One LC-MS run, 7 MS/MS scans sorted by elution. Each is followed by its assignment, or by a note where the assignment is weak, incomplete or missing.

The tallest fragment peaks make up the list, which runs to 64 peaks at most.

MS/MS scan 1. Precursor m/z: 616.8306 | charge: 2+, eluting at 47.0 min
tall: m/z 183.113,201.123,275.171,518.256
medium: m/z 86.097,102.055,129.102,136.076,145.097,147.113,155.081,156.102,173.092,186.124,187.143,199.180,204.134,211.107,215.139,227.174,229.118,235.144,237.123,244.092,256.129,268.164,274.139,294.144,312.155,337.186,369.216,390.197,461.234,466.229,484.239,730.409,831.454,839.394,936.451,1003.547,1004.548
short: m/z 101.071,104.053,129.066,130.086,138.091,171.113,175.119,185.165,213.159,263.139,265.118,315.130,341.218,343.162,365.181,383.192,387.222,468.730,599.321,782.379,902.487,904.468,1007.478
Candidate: EVTATLVGADAGK selected as M+1
Probability: 99%
Calculated mass: 1230.6456 Da
Share of listed intensity explained: 69%
Order taken from the database: E1-V2, L6-V7
Ions assigned: 147.11 y1+ | 204.13 y2+ | 275.17 y3+ | 390.20 y4+ | 461.23 y5+ | 518.26 y6+ | 730.41 y8+ | 831.45 y9+ | 902.49 y10+ | 1003.55 y11+ | 229.12 b2+ | 129.10 y1-H2O+ | 130.09 y1-NH3+ | 186.12 y2-H2O+ | 211.11 b2-H2O+ | 312.16 b3-H2O+ | 383.19 b4-H2O+ | 484.24 b5-H2O+ | 102.06 a1+ | 201.12 a2+ | 101.07 int(GA-CO) | 129.07 int(GA) | 145.10 int(TA-CO) | 155.08 int(TA-H2O) | 173.09 int(TA) | 185.17 int(LV-CO) | 187.14 int(TL-CO) | 213.16 int(LV) | 215.14 int(TL) | 244.09 int(GAD) | 256.13 int(TAT-H2O) | 274.14 int(TAT) | 315.13 int(GADA) | 341.22 int(LVGA) | 343.16 int(VGAD) | 387.22 int(TATL) | 86.10 L/I immonium | 1004.55 y11+ 13C

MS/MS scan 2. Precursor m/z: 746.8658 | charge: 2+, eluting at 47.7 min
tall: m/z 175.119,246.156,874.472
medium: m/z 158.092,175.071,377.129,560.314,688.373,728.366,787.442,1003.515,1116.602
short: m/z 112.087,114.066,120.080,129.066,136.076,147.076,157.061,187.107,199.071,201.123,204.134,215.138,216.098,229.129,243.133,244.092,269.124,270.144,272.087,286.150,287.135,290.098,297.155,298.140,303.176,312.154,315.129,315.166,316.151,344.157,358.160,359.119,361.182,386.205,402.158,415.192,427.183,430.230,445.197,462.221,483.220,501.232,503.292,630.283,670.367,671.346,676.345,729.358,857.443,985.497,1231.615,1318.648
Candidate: SSSDLESVQGSIQR
Probability: 99%
Calculated mass: 1491.7165 Da
Share of listed intensity explained: 61%
Order taken from the database: S11-I12
Ions assigned: 175.12 y1+ | 303.18 y2+ | 503.29 y4+ | 560.31 y5+ | 688.37 y6+ | 787.44 y7+ | 874.47 y8+ | 1003.52 y9+ | 1116.60 y10+ | 1231.62 y11+ | 1318.65 y12+ | 175.07 b2+ | 377.13 b4+ | 158.09 y1-NH3+ | 286.15 y2-NH3+ | 670.37 y6-H2O+ | 671.35 y6-NH3+ | 857.44 y8-NH3+ | 985.50 y9-H2O+ | 157.06 b2-H2O+ | 244.09 b3-H2O+ | 359.12 b4-H2O+ | 147.08 a2+ | 187.11 int(SV) | 201.12 int(SI) | 215.14 int(LE-CO) | 243.13 int(LE) | 272.09 int(SSD-H2O) | 290.10 int(SSD) | 297.16 int(SVQ-H2O) | 298.14 int(SDL-H2O) | 315.17 int(SVQ) | 316.15 int(SDL) | 358.16 int(DLE) | 386.21 int(QGSI) | 112.09 R-NH3 immonium

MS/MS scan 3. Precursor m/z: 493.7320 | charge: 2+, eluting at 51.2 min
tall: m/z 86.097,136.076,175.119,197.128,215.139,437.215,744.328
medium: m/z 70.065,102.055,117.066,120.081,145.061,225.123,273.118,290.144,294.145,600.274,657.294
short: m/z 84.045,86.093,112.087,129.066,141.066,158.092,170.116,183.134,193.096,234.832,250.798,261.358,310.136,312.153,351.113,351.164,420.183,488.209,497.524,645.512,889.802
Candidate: EIGSYFDR
Probability: 95%
Calculated mass: 985.4505 Da
Share of listed intensity explained: 74%
Order taken from the database: E1-I2, G3-S4
Ions assigned: 175.12 y1+ | 290.14 y2+ | 437.22 y3+ | 600.27 y4+ | 744.33 y6+ | 158.09 y1-NH3+ | 273.12 y2-NH3+ | 420.18 y3-NH3+ | 225.12 b2-H2O+ | 102.06 a1+ | 215.14 a2+ | 117.07 int(GS-CO) | 145.06 int(GS) | 84.05 E-H2O immonium | 86.10 L/I immonium | 112.09 R-NH3 immonium | 120.08 F immonium | 136.08 Y immonium

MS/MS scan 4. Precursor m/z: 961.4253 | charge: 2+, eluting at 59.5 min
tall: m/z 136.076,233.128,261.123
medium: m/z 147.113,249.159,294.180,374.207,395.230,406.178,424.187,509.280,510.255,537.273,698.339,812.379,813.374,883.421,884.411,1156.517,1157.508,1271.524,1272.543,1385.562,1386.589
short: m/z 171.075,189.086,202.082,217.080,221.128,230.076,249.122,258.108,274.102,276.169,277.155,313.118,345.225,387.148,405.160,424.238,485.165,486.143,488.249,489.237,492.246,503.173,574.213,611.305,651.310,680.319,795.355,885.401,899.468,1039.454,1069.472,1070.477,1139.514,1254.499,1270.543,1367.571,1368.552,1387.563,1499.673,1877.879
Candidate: YPYLNN[+0.9840]SGEANSTDTFK
Probability: 90%
Calculated mass: 1920.8378 Da
Share of listed intensity explained: 84%
Order taken from the database: Y1-P2, G8-E9
Ions assigned: 147.11 y1+ | 294.18 y2+ | 395.23 y3+ | 510.26 y4+ | 611.31 y5+ | 698.34 y6+ | 812.38 y7+ | 883.42 y8+ | 1069.47 y10+ | 1156.52 y11+ | 1271.52 y12+ | 1385.56 y13+ | 261.12 b2+ | 424.19 b3+ | 537.27 b4+ | 651.31 b5+ | 1039.45 b9+ | 276.17 y2-H2O+ | 277.16 y2-NH3+ | 492.25 y4-H2O+ | 680.32 y6-H2O+ | 795.36 y7-NH3+ | 1254.50 y12-NH3+ | 1367.57 y13-H2O+ | 1368.55 y13-NH3+ | 406.18 b3-H2O+ | 233.13 a2+ | 509.28 a4+ | 171.08 int(ST-H2O) | 189.09 int(ST) | 202.08 int(NS) | 217.08 int(TD) | 221.13 int(TF-CO) | 230.08 int(NN[+0.9840]) | 249.12 int(TF) | 258.11 int(GEA) | 274.10 int(SGE) | 374.21 int(PYL) | 405.16 int(STDT) | 488.25 int(PYLN) | 136.08 Y immonium | 1070.48 y10+ 13C

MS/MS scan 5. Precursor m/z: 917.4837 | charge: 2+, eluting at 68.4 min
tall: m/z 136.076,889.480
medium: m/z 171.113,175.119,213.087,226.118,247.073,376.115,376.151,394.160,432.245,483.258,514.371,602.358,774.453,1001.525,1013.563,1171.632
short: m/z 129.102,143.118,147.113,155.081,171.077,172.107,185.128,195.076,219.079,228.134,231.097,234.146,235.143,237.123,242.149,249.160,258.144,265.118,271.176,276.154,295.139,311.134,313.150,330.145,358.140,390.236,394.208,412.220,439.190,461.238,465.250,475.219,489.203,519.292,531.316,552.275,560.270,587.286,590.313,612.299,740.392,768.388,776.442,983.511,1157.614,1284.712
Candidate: AVVQADASTSVVADMGALK selected as M+1
Probability: 25%
Ions assigned: 147.11 y1+ | 519.29 y5+ | 171.11 b2+ | 129.10 y1-H2O+ | 143.12 a2+

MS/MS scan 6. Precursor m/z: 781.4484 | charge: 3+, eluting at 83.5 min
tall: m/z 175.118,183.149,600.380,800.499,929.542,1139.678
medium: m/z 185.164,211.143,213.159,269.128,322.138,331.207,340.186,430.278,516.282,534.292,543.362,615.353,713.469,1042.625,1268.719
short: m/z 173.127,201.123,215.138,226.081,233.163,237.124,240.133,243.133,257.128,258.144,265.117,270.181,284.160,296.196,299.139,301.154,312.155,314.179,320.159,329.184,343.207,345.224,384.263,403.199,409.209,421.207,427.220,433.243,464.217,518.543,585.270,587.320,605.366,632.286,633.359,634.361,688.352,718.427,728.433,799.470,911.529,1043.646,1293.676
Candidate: LVTYGVLAGDQTPIEAIGIVGVR selected as M+1
Probability: 90%
Calculated mass: 2340.3053 Da
Share of listed intensity explained: 43%
Order taken from the database: L1-V2, T3-G5, L7-A16, G21-V22
Ions assigned: 175.12 y1+ | 331.21 y3+ | 430.28 y4+ | 543.36 y5+ | 600.38 y6+ | 713.47 y7+ | 213.16 b2+ | 534.29 b5+ | 633.36 b6+ | 314.18 y3-NH3+ | 296.20 b3-H2O+ | 516.28 b5-H2O+ | 615.35 b6-H2O+ | 728.43 b7-H2O+ | 799.47 b8-H2O+ | 185.16 a2+ | 605.37 a6+ | 270.18 int(GVL) | 320.16 int(YGV) | 322.14 int(TYG) | 340.19 int(PIE) | 421.21 int(VTYG) | 433.24 int(YGVL) | 634.36 b6+ 13C

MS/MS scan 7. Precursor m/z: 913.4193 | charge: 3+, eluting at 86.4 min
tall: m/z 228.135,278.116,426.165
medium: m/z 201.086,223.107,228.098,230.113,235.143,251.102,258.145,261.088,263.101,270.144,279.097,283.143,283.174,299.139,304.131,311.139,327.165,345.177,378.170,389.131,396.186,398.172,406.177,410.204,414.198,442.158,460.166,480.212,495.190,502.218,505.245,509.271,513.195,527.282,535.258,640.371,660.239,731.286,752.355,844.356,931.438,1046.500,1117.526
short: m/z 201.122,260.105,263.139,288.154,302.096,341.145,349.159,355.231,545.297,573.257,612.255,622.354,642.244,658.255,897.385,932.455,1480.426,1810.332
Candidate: SVASSLLSGEN[+0.9840]AAEAASYFDYVVGAMQ
Probability: 90%
Calculated mass: 2737.2429 Da
Share of listed intensity explained: 51%
Order taken from the database: S1-A3, S5-L6, L7-N11, A13-V22, M26-Q27
Ions assigned: 278.12 y2+ | 349.16 y3+ | 406.18 y4+ | 505.25 y5+ | 258.15 b3+ | 345.18 b4+ | 545.30 b6+ | 1046.50 b11+ | 1117.53 b12+ | 260.11 y2-H2O+ | 261.09 y2-NH3+ | 327.17 b4-H2O+ | 414.20 b5-H2O+ | 527.28 b6-H2O+ | 640.37 b7-H2O+ | 228.14 int(VGA) | 230.11 int(AAS) | 270.14 int(SSL-H2O) | 288.15 int(SSL) | 302.10 int(GEN[+0.9840]) | 389.13 int(SGEN[+0.9840]) | 398.17 int(SYF) | 426.17 int(YFD) | 513.20 int(SYFD)

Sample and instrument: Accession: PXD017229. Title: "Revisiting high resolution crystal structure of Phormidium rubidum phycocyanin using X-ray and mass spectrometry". Species: Phormidium rubidum A09DM. Acetone-precipitated pure phycocyanin, urea, TCEP reduction, iodoacetamide alkylation, Trypsin/Lys-C digestion; nano C18 reversed-phase LC, Q Exactive Plus data-dependent MS/MS with stepped collision energy. Recorded for this sample: strain: A09DM; material: purified phycocyanin; extract: Trypsin/Lys-C digest. Protease: trypsin.